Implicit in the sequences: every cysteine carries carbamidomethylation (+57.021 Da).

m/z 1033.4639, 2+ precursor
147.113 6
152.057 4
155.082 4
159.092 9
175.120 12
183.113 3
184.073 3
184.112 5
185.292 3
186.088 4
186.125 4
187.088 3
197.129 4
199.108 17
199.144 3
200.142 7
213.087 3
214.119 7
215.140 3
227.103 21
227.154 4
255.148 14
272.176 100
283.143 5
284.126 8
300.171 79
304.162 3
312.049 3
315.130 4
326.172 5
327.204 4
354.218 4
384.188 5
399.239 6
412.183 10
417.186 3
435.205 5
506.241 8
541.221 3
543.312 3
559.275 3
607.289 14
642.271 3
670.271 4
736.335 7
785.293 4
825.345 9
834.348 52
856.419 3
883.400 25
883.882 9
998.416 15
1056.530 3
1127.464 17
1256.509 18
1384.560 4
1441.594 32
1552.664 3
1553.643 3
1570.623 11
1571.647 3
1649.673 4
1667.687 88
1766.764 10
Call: WIVPEGQEEDFETAMER
Match confidence: very high
Could also be: none in contention
Elemental formula: C90H132N22O32S
Calculated monoisotopic mass: 2064.9099 Da
Mass error: +1.6 ppm
Precursor neutral mass: 2064.913 Da
Residues whose order the peaks leave open: W1-I2
Ions assigned: 159.092 is W immonium, 175.120 is y1+, 186.088 is internal-GQ, 197.129 is internal-VP, 199.108 is internal-PE-CO, 227.103 is internal-PE, 272.176 is a2+, 284.126 is internal-PEG, 300.171 is b2+, 304.162 is y2+, 315.130 is internal-EGQ, 326.172 is internal-VPE, 399.239 is b3+, 412.183 is internal-PEGQ, 435.205 is y3+, 506.241 is y4+, 607.289 is y5+, 670.271 is internal-PEGQEE, 736.335 is y6+, 825.345 is y14-H2O++, 834.348 is y14++, 883.400 is y7+, 883.882 is y15++, 998.416 is y8+, 1127.464 is y9+, 1256.509 is y10+, 1384.560 is y11+, 1441.594 is y12+, 1570.623 is y13+, 1649.673 is y14-H2O+, 1667.687 is y14+, 1766.764 is y15+

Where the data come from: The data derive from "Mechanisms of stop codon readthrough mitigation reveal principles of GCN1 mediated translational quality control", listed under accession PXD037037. Organisms in this study: Caenorhabditis elegans and Homo sapiens. Cleavage enzyme: trypsin. Fragmentation by HCD; spectra measured on Q Exactive HF.